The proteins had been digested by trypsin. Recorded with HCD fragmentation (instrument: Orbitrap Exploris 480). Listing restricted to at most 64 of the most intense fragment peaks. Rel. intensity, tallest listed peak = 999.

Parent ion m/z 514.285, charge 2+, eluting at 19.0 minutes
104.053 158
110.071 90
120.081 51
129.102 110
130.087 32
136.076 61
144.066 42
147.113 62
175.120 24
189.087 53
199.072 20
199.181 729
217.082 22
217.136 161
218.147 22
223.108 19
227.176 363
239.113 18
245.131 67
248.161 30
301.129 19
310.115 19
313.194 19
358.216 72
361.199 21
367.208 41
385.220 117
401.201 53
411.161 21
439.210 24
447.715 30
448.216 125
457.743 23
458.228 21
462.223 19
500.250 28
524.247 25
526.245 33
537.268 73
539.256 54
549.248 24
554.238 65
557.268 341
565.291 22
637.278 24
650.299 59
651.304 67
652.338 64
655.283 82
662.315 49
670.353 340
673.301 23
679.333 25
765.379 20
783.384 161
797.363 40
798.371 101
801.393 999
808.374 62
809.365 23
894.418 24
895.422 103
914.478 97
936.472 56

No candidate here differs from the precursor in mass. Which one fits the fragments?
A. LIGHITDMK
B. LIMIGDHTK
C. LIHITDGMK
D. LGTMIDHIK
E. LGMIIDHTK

It's B: LIMIGDHTK. How many b and y ions does each candidate match? 6 for A, 12 for B, 6 for C, 3 for D and 6 for E.

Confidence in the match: almost certain
Assignments:
- y7, 801.393
- a2, 199.181
- b2, 227.176
- y5, 557.268
- y6, 670.353
- y7-H2O, 783.384
- internal IM-CO, 217.136
- imm M, 104.053
- y3, 385.220
- y1-H2O, 129.102
- y8, 914.478
- imm H, 110.071
- b3, 358.216
- internal IM, 245.131
- y6-H2O, 652.338
- y1, 147.113
- y5-H2O, 539.256
- y7²⁺, 401.201
- y3-H2O, 367.208
- y1-NH3, 130.087
- y2, 248.161
- y4, 500.250
- y8²⁺, 457.743
- internal GDHT, 411.161
- internal GDH, 310.115
- internal HT, 239.113
Probable co-eluting peptide: MPFTSDEAK, charge 2, m/z 513.24; its peaks: y4 462.223, y5 549.248, y6 650.299, y7 797.363, y8 894.418